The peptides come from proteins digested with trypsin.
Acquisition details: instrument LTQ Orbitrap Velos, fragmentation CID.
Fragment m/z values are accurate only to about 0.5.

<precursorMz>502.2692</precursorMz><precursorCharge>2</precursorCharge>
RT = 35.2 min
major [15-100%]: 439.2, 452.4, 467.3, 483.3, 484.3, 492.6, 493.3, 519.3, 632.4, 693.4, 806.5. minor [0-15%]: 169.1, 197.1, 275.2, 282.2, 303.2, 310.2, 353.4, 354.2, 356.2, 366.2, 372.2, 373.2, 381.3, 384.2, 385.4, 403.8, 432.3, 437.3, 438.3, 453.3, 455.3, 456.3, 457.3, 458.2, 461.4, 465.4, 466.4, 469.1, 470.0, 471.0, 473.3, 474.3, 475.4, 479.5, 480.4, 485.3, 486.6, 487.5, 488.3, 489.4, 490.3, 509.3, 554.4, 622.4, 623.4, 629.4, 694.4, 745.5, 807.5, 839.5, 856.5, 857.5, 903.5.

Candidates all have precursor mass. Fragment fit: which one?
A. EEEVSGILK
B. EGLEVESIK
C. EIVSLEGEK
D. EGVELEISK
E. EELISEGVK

EELISEGVK, option E. Tally of matched b and y ions: 5 for A, 2 for B, 3 for C, 2 for D and 10 for E.

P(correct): 0.99
Identified fragments:
y_3: 303.2
y_4: 432.3
y_5: 519.3
y_6: 632.4
y_7: 745.5
b_3: 372.2
y_8-H2O: 856.5
b_3-H2O: 354.2
b_4-H2O: 467.3
b_5-H2O: 554.4
b_8-H2O: 839.5